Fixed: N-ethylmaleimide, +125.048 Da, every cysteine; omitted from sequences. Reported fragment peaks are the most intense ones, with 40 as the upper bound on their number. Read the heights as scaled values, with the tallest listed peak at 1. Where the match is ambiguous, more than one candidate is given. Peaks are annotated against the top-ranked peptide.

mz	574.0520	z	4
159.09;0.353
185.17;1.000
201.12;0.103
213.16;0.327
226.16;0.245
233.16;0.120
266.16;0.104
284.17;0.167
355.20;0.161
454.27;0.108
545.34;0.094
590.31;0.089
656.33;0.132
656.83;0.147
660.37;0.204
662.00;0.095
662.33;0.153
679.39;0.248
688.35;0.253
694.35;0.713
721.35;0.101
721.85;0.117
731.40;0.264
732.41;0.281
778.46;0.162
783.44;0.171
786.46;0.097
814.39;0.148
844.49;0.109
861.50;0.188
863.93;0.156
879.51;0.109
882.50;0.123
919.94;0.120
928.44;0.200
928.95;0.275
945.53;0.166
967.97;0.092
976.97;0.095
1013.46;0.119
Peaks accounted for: 284.17 [y2]; 783.44 [y6]; 882.50 [y7]; 656.83 [y10++]; 721.35 [y11++]; 814.39 [y12++]; 863.93 [y13++]; 928.44 [y14++]; 662.00 [y15+++]; 694.35 [y16+++]; 213.16 [b2]; 266.16 [y2-H2O]; 590.31 [y9-H2O++]; 919.94 [y14-NH3++]; 185.17 [a2]; 226.16 [int PK]; 355.20 [int PKE]; 454.27 [int VPKE]; 159.09 [imm(W)]; 662.33 [y15+++ isotope]; 721.85 [y11++ isotope]; 928.95 [y14++ isotope]
Proposed sequence: LVPKEVWEDEWVEKLEHK
Estimated confidence: 0.99
Other candidates: none
Modified residues: none
Chemical formula: C107H161N25O31
Monoisotopic mass: 2292.1790 Da
Bond coverage: 10 of 17
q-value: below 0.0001
Organism: Drosophila melanogaster
Observed mass: 2292.179 Da
Stretches of unproven order: L1-V2, D9-W11, E13-E16, H17-K18
Apparently also in the isolation window: RLVFYVTLADIKER, charge 3, m/z 575.00; its peaks: 545.34 [y4]; 660.37 [y5]; 679.39 [b5]; 731.40 [y6]; 778.46 [b6]; 844.49 [y7]; 879.51 [b7]; 945.53 [y8]

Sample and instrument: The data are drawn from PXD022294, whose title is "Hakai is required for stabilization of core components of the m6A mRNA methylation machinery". Derived from Drosophila melanogaster. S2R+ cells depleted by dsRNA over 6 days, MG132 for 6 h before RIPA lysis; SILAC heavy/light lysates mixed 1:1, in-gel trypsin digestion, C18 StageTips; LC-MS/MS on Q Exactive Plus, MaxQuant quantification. Digestion enzyme: trypsin. The peptide ions were fragmented by HCD; the mass spectrometer was Q Exactive Plus.